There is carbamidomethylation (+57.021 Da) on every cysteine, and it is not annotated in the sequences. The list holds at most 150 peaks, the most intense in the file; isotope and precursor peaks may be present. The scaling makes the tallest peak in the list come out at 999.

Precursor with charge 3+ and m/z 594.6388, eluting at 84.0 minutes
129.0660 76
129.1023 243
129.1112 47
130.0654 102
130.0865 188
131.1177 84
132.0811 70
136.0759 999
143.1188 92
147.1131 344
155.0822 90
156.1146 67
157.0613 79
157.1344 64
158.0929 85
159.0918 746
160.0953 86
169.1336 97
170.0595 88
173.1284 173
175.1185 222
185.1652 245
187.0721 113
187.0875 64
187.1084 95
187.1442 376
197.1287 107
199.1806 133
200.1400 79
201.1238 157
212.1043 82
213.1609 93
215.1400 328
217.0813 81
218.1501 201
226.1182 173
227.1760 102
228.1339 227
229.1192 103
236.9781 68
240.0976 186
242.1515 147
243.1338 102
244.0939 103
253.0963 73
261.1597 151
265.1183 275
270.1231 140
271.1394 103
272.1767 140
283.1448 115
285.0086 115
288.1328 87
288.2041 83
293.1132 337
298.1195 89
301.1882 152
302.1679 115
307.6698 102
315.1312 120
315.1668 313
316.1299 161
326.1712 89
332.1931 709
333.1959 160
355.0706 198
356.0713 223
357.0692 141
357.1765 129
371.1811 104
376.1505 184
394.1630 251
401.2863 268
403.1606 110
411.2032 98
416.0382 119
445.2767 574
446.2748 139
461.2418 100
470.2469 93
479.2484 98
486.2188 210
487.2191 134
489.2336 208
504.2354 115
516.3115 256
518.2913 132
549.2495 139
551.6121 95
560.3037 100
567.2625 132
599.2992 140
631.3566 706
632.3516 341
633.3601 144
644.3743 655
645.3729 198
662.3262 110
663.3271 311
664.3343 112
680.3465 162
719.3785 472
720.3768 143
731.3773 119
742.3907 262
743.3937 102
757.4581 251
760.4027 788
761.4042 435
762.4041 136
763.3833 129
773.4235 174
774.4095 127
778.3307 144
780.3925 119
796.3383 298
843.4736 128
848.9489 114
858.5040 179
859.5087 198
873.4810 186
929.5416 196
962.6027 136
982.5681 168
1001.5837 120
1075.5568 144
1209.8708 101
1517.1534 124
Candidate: YETLSSDLLEWINAK
Match probability: 99%
Mods: none; Elemental formula: C81H124N18O27; Calculated mass: 1780.8883 Da; Precursor mass error: +3.5 ppm; Intensity explained: 39%; Bonds covered: 10 of 14; Observed mass: 1780.895 Da
Explained peaks:
ion	m/z
y1	147.1131
y2	218.1501
y3	332.1931
y4	445.2767
y5	631.3566
y6	760.4027
y7	873.4810
b2	293.1132
b3	394.1630
b7	796.3383
y1-18	129.1023
y1-17	130.0865
y2-18	200.1400
y2-17	201.1238
y3-17	315.1668
y5-17^2	307.6698
y6-18	742.3907
b3-18	376.1505
b4-18	489.2336
b7-18	778.3307
a2	265.1183
Y immonium	136.0759
W immonium	159.0918
W immonium+i	160.0953
y3+i	333.1959
y6-18+i	743.3937
y6+i	761.4042
y6+2i	762.4041
Likely interfering peptide: QQYFLVAATLQDIIR [z=3] - y1 175.1185, y2 288.2041, y3 401.2863, y4 516.3115, y5 644.3743, y6 757.4581, y7 858.5040, y8 929.5416

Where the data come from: The peptides come from proteins digested with trypsin. Fragmentation used: HCD.